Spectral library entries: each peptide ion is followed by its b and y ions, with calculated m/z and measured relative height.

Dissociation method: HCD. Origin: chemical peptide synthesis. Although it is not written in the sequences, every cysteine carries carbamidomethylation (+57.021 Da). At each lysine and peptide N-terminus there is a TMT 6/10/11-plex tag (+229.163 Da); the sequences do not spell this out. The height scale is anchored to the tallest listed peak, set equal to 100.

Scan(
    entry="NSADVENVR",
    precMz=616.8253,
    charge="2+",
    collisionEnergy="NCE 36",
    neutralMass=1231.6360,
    mass_to_charge=[175.119,274.187,344.213,388.230,431.245,502.282,517.273,616.341,716.378,731.368,802.405,845.420,889.437,959.463],
    RelativeIntensity=[53,9,21,27,13,14,6,100,42,9,10,51,24,45],
    ion=["y1","y2","b1","y3","b2","b3","y4","y5","b5","y6","y7","b6","y8","b7"]
)

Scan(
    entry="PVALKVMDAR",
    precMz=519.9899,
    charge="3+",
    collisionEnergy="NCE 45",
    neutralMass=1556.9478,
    mass_to_charge=[175.119,246.156,361.183,426.291,484.339,497.328,533.873,566.839,591.292,599.393,610.413,656.907,1132.671],
    RelativeIntensity=[24,100,2,8,12,12,4,2,2,2,5,6,1],
    ion=["y1","y2","y3","b2","b5++","b3","b6++","y8++","y5","b7++","b4","b8++","y8"]
)

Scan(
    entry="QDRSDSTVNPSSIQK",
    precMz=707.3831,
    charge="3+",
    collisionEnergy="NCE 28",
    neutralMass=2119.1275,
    mass_to_charge=[252.671,309.213,315.182,358.229,376.276,396.245,416.212,444.771,459.728,473.256,501.793,504.334,510.251,559.786,616.807,617.418,645.367,665.333,704.450,708.849,752.365,791.482,808.908,824.447,831.416,872.937,881.960,888.535,1002.578,1019.496,1118.564,1232.607,1289.726],
    RelativeIntensity=[2,3,2,1,22,1,58,59,4,6,13,40,10,29,100,16,1,15,27,32,22,12,14,8,2,8,4,36,7,2,7,12,6],
    ion=["y2++","y3++","b3++","b1","y1","y5++","b5++","y6++","b6++","b2","y7++","y2","b7++","b8++","b9++","y3","y10++","b10++","y4","b11++","b12++","y5","b13++","y13++","b5","b14++","y14++","y6","y7","b7","b8","b9","y10"]
)

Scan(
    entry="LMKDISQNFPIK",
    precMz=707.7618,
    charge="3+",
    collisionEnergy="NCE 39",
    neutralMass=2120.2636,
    mass_to_charge=[293.710,343.254,376.276,416.280,473.793,474.295,489.360,530.335,573.852,586.413,637.881,694.902,733.481,768.436,824.495,831.553,847.524,890.016,946.580,975.582,1059.664,1062.615,1146.696,1175.699,1274.754,1290.725,1388.797,1535.866],
    RelativeIntensity=[6,19,71,5,100,38,23,12,18,90,24,44,18,7,2,3,7,2,22,4,5,5,5,3,3,2,7,1],
    ion=["y3++","b1","y1","b3++","b4++","b2","y2","b5++","b6++","y3","b7++","b8++","y4","b9++","y10++","b3","y5","y11++","b4","y6","b5","y7","b6","y8","b7","y9","b8","b9"]
)

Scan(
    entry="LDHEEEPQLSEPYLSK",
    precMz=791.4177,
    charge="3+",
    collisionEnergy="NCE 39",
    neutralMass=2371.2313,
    mass_to_charge=[298.174,343.254,362.695,376.276,418.758,427.216,458.281,463.308,491.738,540.264,576.392,595.340,604.293,660.835,724.383,739.455,836.508,853.425,955.473,965.551,982.468,1052.583,1079.521,1165.667,1207.579,1320.663,1536.738],
    RelativeIntensity=[14,5,22,31,5,47,47,77,65,45,56,25,28,3,25,25,100,35,6,6,66,16,2,4,5,2,1],
    ion=["b3++","b1","b4++","y1","y5++","b5++","b2","y2","b6++","b7++","y3","b3","b8++","b9++","b4","y4","y5","b5","b14++","y6","b6","y7","b7","y8","b8","b9","b11"]
)

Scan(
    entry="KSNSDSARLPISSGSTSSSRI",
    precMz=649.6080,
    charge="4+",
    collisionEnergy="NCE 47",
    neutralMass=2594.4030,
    mass_to_charge=[132.102,288.203,294.218,337.734,375.235,394.755,435.582,438.271,462.267,473.277,495.785,505.628,539.301,543.323,549.299,572.333,574.819,587.428,601.344,620.351,649.362,650.347,652.870,737.379,770.076,788.503,794.400,803.431,881.432,968.464,990.562,1081.548,1148.631,1178.601],
    RelativeIntensity=[3,5,8,4,5,15,17,7,8,3,100,4,55,6,11,4,29,6,6,9,10,8,6,5,5,3,12,9,11,28,6,5,4,25],
    ion=["y1","y2","b1++","b2++","y3","b3++","b8+++","b4++","y4","b9+++","b5++","b10+++","b6++","b11+++","y5","b12+++","b7++","b1","b13+++","b14+++","b15+++","y6","b8++","y7","b19+++","b3","y8","y16++","y9","y10","b5","y11","b7","y12"]
)